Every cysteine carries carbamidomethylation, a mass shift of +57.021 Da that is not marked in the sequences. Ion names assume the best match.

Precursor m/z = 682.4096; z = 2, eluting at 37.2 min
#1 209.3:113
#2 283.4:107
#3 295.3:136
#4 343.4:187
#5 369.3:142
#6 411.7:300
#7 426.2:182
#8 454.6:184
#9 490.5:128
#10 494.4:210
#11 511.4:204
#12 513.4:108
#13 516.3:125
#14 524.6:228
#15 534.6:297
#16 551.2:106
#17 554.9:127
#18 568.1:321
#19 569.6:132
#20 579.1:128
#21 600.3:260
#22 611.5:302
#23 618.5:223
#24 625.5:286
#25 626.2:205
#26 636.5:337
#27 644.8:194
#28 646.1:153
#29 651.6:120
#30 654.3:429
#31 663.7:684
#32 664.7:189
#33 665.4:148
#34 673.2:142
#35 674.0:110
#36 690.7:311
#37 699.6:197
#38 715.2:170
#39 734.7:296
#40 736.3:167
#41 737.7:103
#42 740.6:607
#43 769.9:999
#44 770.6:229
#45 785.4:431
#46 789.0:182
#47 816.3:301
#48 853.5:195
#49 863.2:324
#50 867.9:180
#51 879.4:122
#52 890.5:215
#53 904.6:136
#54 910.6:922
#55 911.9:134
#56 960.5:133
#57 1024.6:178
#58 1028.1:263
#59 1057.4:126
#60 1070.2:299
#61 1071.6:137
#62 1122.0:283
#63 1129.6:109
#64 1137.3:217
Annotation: 524.6 (y4) | 611.5 (y5 +S) | 740.6 (y6 +E) | 853.5 (y7 +L) | 910.6 (y8 +G) | 569.6 (y10++ +NL) | 626.2 (y11++ +L) | 454.6 (b4) | 511.4 (b5 +G) | 209.3 (b2-H2O) | 494.4 (b5-NH3)
Top hit: LLNLGLESIHVR [firm]
Mods: none
Elemental formula: C61H106N18O17
Theoretical neutral mass: 1362.7983 Da
Precursor mass error: +4.6 ppm
Explained intensity: 22%
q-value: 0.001
From protein: Methionine gamma-lyase (mdeA_1, A0A136WFP8)
Position in protein: 284-295
Taxon: Anaerotignum neopropionicum
Measured neutral mass: 1362.805 Da

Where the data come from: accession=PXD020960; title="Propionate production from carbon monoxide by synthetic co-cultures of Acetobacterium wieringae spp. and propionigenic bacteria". Species in the dataset: Acetobacterium wieringae and Anaerotignum neopropionicum DSM 3847. Sample details: strain: Acetobacterium wieringae strain JM + Anaerotignum neopropionicum DSM 3847; material: cell pellet; treatment: carbon monoxide with 20 mM acetate; medium: basal medium with 1 mM formate, 0.1 g/L yeast extract, 20 mM acetate, CO/N2/CO2 (50:30:20) headspace; time: day 15; extract: SDS lysate, in-gel trypsin digest; fraction: gel slice 2. The sample was digested using trypsin. Peptides were fragmented with CID and the spectra were recorded on LTQ Orbitrap. Fragments were measured at unit resolution, so match them within 0.5 m/z.